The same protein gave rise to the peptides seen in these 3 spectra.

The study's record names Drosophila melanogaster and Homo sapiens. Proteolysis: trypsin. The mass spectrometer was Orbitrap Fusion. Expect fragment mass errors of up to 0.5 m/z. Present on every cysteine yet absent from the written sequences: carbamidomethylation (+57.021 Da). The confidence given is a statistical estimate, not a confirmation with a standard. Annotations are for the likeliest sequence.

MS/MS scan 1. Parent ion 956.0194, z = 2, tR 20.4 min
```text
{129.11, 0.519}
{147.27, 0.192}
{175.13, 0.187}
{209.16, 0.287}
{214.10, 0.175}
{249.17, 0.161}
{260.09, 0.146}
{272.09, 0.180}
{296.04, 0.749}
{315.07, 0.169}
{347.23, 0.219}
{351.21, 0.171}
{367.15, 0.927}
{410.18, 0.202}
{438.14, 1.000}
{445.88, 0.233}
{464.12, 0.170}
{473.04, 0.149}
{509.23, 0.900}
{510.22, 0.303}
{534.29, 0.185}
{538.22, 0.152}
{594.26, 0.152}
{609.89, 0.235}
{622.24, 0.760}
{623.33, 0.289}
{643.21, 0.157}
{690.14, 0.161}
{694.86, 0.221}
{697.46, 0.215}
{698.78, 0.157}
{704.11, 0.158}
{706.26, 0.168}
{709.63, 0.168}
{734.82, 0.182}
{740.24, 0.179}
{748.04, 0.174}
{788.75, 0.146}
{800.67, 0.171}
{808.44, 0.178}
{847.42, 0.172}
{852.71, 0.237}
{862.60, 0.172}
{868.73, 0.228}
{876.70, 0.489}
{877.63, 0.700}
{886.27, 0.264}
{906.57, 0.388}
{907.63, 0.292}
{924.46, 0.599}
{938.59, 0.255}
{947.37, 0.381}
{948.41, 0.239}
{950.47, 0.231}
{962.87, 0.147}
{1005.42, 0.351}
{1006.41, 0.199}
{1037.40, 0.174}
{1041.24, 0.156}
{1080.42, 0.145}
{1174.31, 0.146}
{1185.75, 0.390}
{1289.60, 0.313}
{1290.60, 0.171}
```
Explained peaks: 147.27 -> y1 +K; 260.09 -> y2 +I; 347.23 -> y3 +S; 847.42 -> y8; 1005.42 -> y10 +SA; 1289.60 -> y13 +GNL; 808.44 -> y17++; 296.04 -> b3 +SAH; 367.15 -> b4 +A; 438.14 -> b5 +A; 509.23 -> b6 +A; 622.24 -> b7 +I; 906.57 -> b10 +GNL; 129.11 -> y1-H2O; 410.18 -> a5; 594.26 -> a7; 947.37 -> prec-H2O++; 510.22 -> b6 isotope; 623.33 -> b7 isotope; 1006.41 -> y10 isotope; 1290.60 -> y13 isotope
Peptide: SAHAAAIGNLSAVNTSVSIK
Match probability: 99%
Alternatives: none

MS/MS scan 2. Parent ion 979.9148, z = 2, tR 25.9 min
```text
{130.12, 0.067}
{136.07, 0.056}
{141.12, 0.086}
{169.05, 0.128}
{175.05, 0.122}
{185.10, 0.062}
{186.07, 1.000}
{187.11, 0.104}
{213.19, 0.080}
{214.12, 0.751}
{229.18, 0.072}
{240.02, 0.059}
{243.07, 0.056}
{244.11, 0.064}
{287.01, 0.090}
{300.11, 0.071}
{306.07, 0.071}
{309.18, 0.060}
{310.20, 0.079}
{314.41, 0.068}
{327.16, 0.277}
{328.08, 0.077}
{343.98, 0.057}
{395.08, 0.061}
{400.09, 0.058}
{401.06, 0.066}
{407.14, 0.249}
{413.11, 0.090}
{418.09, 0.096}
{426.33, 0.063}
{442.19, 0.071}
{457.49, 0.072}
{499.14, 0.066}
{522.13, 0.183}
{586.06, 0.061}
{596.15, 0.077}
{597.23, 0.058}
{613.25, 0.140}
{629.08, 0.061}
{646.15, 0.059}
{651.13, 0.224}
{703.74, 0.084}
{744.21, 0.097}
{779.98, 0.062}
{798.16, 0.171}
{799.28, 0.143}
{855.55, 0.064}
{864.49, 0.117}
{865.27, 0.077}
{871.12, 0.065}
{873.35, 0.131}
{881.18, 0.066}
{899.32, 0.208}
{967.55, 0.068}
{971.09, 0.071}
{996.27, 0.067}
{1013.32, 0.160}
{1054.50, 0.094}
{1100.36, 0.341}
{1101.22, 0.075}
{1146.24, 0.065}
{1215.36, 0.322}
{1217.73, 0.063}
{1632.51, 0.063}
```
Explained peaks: 175.05 -> y1 +R; 306.07 -> y2 +M; 407.14 -> y3 +T; 522.13 -> y4 +D; 651.13 -> y5 +E; 798.16 -> y6 +F; 899.32 -> y7 +T; 1013.32 -> y8 +N; 1100.36 -> y9 +S; 1215.36 -> y10 +D; 1632.51 -> y14; 873.35 -> y15++ +L; 214.12 -> b2 +NV; 327.16 -> b3 +L; 442.19 -> b4 +D; 499.14 -> b5 +G; 613.25 -> b6 +N; 744.21 -> b7 +M; 996.27 -> y8-NH3; 864.49 -> y15-H2O++; 309.18 -> b3-H2O; 310.20 -> b3-NH3; 596.15 -> b6-NH3; 186.07 -> a2; 1101.22 -> y9 isotope
Peptide: NVLDGNMDSNTFEDTMR
Match probability: 99%
Alternatives: none

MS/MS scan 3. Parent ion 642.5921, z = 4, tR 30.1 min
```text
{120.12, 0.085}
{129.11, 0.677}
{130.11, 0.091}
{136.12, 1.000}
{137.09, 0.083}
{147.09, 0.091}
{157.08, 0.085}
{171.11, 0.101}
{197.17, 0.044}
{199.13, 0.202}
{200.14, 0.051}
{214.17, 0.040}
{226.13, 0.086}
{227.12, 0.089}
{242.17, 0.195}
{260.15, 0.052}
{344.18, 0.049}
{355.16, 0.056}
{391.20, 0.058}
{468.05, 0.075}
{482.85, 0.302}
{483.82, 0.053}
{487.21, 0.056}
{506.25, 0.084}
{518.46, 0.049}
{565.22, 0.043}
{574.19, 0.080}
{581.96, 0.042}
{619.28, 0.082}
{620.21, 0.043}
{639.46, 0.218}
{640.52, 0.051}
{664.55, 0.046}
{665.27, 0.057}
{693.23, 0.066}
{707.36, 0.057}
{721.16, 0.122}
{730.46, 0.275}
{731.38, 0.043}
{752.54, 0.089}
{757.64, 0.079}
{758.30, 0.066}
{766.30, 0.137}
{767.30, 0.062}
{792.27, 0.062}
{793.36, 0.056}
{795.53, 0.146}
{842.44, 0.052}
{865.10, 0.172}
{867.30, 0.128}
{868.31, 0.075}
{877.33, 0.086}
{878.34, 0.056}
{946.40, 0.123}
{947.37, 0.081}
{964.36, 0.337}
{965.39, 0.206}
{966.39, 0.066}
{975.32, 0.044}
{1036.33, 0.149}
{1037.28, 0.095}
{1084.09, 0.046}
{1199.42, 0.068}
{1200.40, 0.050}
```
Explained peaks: 147.09 -> y1 +K; 260.15 -> y2 +L; 391.20 -> y3 +M; 506.25 -> y4 +D; 619.28 -> y5 +L; 766.30 -> y6 +F; 867.30 -> y7 +T; 964.36 -> y8 +P; 482.85 -> y8++; 242.17 -> b2 +LK; 693.23 -> b6; 581.96 -> b10++; 639.46 -> b11++ +D; 721.16 -> b12++ +Y; 129.11 -> y1-H2O; 946.40 -> y8-H2O; 214.17 -> a2; 120.12 -> immonium F; 136.12 -> immonium Y; 620.21 -> y5 isotope; 767.30 -> y6 isotope; 868.31 -> y7 isotope; 947.37 -> y8-H2O isotope; 965.39 -> y8 isotope
Peptide: LKPKPEIQVEDYYPTFLDMLK
Match probability: 99%
Alternatives: none

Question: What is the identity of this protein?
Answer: Paired amphipathic helix protein Sin3a (Sin3A, A0A0B4K765, Drosophila melanogaster).